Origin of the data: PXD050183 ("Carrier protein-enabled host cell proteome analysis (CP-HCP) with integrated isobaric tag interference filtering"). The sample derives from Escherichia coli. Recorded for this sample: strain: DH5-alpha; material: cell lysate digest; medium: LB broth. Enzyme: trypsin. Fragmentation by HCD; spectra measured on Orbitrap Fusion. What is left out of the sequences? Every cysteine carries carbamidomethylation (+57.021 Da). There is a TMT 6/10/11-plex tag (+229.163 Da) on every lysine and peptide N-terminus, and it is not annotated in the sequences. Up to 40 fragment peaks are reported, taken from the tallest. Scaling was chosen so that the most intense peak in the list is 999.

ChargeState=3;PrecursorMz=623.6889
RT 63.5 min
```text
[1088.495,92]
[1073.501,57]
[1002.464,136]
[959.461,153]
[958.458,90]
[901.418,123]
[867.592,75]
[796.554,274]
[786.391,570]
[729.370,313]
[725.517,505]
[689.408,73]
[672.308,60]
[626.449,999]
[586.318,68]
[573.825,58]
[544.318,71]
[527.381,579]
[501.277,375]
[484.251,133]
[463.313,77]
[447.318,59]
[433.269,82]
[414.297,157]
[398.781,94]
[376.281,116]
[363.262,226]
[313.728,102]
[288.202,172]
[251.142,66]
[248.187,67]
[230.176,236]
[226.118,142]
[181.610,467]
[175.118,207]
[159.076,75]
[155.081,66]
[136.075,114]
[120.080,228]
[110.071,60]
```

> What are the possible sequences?
#1 AILVVAATDGPMPQTR | high

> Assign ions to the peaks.
y1	175.118
y4	501.277
y4++	251.142
y6	729.370
y7	786.391
y8	901.418
y9	1002.464
y10	1073.501
b3	527.381
b4	626.449
b5	725.517
b6	796.554
b7	867.592
y4-NH3	484.251
int. GP	155.081
int. PQ	226.118

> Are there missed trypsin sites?
Zero.

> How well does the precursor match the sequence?
Referenced to the computed m/z of 623.6870, the error is +3.0 ppm.

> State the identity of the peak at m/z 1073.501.
The signal at m/z 1073.501 corresponds to y10, namely the last 10 residues (ATDGPMPQTR), charge 1+.